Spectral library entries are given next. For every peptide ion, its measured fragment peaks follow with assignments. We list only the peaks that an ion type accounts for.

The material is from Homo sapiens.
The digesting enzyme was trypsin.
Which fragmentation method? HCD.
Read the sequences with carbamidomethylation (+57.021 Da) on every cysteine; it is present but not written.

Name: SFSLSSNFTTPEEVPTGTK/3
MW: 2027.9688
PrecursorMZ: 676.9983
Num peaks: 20
102.055 39 E immonium
120.081 406 F immonium
129.102 39 y(1)-H2O
147.113 45 y(1)
199.108 131 internal-TP
207.113 718 a(2)
227.103 124 internal-PE
235.108 339 b(2)
304.129 59 b(3)-H2O
322.139 120 b(3)
479.247 669 y(9)++
503.282 385 y(5)
529.772 63 y(10)++
602.350 139 y(6)
731.394 224 y(7)
860.434 142 y(8)
957.489 999 y(9)
1054.482 40 b(10)-H2O
1058.533 127 y(10)
1159.582 52 y(11)
Chance of being right: 99%

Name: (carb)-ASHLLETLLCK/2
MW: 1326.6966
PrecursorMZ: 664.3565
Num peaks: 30
102.055 147 E immonium
110.072 802 H immonium
129.102 477 y(1)-H2O
130.086 327 y(1)-NH3
133.043 220 C(cam) immonium
147.113 475 y(1)
197.128 110 internal-TL-H2O
215.139 128 internal-TL
223.155 105 internal-HL-CO
225.098 176 internal-SH
251.150 128 internal-HL
289.132 130 y(2)-H2O
307.143 999 y(2)
311.145 190 a(3)
321.130 171 b(3)-H2O
339.141 762 b(3)
420.227 314 y(3)
452.224 488 b(4)
457.265 105 internal-LLET
563.817 388 y(9)++
565.309 187 b(5)
607.333 170 y(10)++
634.357 231 y(5)
694.350 192 b(6)
763.402 312 y(6)
777.388 293 b(7)-H2O
795.401 188 b(7)
876.485 737 y(7)
890.470 242 b(8)-H2O
989.569 506 y(8)
Chance of being right: 99%